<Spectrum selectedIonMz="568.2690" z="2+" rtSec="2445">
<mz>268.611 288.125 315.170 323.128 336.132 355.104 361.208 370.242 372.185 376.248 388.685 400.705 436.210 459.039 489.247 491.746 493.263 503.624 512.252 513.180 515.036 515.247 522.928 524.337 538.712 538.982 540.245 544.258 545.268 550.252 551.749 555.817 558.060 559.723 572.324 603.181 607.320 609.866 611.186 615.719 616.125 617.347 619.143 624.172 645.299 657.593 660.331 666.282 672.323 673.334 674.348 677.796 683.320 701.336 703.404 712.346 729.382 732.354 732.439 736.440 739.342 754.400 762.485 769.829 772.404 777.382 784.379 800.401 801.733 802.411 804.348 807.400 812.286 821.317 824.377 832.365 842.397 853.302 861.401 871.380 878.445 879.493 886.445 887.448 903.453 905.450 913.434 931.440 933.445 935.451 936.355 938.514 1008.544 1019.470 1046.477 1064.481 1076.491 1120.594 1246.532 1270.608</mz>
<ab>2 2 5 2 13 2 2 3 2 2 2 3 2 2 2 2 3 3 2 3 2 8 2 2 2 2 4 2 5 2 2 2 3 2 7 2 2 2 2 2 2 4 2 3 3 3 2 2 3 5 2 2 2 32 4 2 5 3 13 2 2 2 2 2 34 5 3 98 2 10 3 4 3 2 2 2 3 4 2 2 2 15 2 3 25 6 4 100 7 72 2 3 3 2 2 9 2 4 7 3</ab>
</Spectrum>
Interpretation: AEGTRWVMW - 0.99
Elemental formula: C52H74N14O13S
Monoisotopic mass: 1134.5280 Da
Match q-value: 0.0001
Organism: Homo sapiens
Measured neutral mass: 1134.523 Da
Ion assignments: 336.132 [y2]; 777.382 [y5]; 878.445 [y6]; 935.451 [y7]; 1064.481 [y8]; 515.247 [b5]; 701.336 [b6]; 800.401 [b7]; 400.705 [b7++]; 931.440 [b8]; 861.401 [y6-NH3]; 1046.477 [y8-H2O]; 683.320 [b6-H2O]; 913.434 [b8-H2O]; 673.334 [a6]; 772.404 [a7]; 903.453 [a8]; 674.348 [a6 isotope]

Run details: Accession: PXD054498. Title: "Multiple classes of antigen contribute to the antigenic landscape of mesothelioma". The biological material was derived from Homo sapiens. There was no protease digestion in this experiment. The measurements were made on Bruker Daltonics timsTOF series.